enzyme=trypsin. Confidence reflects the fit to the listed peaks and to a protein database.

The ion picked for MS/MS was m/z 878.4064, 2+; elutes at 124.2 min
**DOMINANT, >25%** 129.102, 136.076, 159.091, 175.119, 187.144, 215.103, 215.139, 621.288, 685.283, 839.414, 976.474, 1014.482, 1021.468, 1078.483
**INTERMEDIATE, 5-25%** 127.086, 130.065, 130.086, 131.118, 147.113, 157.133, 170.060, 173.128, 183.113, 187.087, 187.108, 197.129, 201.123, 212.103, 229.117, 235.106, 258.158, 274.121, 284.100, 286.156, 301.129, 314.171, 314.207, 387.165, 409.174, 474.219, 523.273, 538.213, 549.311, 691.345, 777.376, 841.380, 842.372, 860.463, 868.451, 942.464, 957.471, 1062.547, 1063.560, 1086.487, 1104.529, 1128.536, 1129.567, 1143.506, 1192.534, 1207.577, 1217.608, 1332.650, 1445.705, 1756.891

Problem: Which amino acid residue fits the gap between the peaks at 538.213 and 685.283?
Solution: Gap: 147.070 | Match: phenylalanine (F) | Residue mass: 147.068

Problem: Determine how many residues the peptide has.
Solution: 15 residues long.

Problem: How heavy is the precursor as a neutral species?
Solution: 1754.798 Da, where the mass equals 2 times (m/z − 1.00728).

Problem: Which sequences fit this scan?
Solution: TIVWNGPM[Oxidation]GVFEM[Oxidation]DK
Match confidence: 99%

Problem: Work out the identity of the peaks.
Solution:
| m/z | ion |
|---|---|
| 129.102 | y1-18 |
| 130.086 | y1-17 |
| 147.113 | y1 |
| 159.091 | immonium W |
| 187.144 | a2 |
| 197.129 | b2-18 |
| 215.139 | b2 |
| 314.207 | b3 |
| 409.174 | y3 |
| 474.219 | y4-64 |
| 538.213 | y4 |
| 621.288 | y5-64 |
| 685.283 | y5 |
| 777.376 | y7-64 |
| 841.380 | y7 |
| 1021.468 | y9-64 |
| 1078.483 | y10-64 |
| 1192.534 | y11-64 |

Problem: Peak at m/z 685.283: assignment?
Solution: The ion y5 accounts for m/z 685.283: the last 5 residues (FEMDK), charge 1+.

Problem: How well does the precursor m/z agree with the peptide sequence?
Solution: Taking 878.4077 as the calculated m/z, the error equals -1.4 ppm.

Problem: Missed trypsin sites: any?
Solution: There are none.

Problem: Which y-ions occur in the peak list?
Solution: y1, y3, y4, y5 and y7.